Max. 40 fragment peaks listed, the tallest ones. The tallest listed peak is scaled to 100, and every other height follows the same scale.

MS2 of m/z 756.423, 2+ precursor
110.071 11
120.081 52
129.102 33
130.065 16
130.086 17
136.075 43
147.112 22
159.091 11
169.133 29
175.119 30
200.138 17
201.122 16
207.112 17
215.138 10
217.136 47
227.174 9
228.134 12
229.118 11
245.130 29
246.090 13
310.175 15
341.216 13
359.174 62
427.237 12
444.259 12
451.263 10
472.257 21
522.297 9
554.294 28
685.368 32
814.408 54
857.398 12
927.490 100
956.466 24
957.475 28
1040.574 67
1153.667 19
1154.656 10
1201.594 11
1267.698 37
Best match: IMNLLLEYAYLR (prob. 90%)
Calculated monoisotopic mass: 1510.8218 Da
Cleavages seen: 9 of 11
Protein: Kelch-like protein diablo (A0A7M7Q1C6)
Taxon: Nasonia vitripennis
Order not shown by the fragments: I1-M2, Y10-L11
Ion assignments:
- y7, 927.490
- y8, 1040.574
- b3, 359.174
- y6, 814.408
- a2, 217.136
- immonium Y, 136.075
- y10, 1267.698
- y5, 685.368
- y1, 175.119
- b2, 245.130
- b4, 472.257
- y9, 1153.667
- internal-NL-CO, 200.138
- internal-NLL, 341.216
- internal-MN, 246.090
- a4, 444.259
- internal-NL, 228.134
- y3, 451.263
- internal-LL, 227.174
- y4, 522.297

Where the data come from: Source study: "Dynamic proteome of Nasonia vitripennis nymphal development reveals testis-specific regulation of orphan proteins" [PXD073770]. organism=Nasonia vitripennis. Protease: trypsin. Note that the instrument was Q Exactive HF.